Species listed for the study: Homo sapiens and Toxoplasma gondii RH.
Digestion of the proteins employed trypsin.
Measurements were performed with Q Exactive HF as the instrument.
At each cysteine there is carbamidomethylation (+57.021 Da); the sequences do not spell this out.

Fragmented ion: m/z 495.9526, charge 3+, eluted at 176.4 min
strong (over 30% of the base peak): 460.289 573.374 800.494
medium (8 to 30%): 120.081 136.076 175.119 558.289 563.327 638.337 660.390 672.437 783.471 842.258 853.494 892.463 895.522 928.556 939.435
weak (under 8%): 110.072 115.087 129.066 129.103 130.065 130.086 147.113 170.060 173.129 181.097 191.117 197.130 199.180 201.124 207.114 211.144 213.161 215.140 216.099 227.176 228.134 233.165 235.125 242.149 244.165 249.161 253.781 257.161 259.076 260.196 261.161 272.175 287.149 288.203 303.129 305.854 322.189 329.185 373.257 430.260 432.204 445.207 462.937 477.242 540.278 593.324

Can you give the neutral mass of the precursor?
Subtract 1.00728 from the m/z and multiply the result by 3: 1484.836 Da.

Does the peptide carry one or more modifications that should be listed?
No, there is none to report.

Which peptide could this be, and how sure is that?
AASSQLQQVLSVVR
Assignment confidence: 99%

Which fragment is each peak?
- a2, 115.087
- int(LS-CO), 173.129
- y1, 175.119
- int(LS), 201.124
- int(VL), 213.161
- int(SQ), 216.099
- int(QV), 228.134
- int(QL), 242.149
- y2-NH3, 257.161
- int(SSQ), 303.129
- int(SQL), 329.185
- y3, 373.257
- b5, 445.207
- y4, 460.289
- b6-H2O, 540.278
- b6, 558.289
- y5, 573.374
- y6, 672.437
- y7-NH3, 783.471
- y7, 800.494
- y8, 928.556

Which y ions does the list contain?
y1, y3, y4, y5, y6, y7 and y8.

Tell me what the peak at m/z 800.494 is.
The peak at m/z 800.494 comes from y7, that is, the last 7 residues (QVLSVVR), charge 1+.

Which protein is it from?
Putative GCN1 (BN1205_024090, A0A0F7UX84, Toxoplasma gondii), residues 103 to 116.

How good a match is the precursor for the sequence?
The calculated m/z equals 495.9510; accordingly, the error equals +3.3 ppm.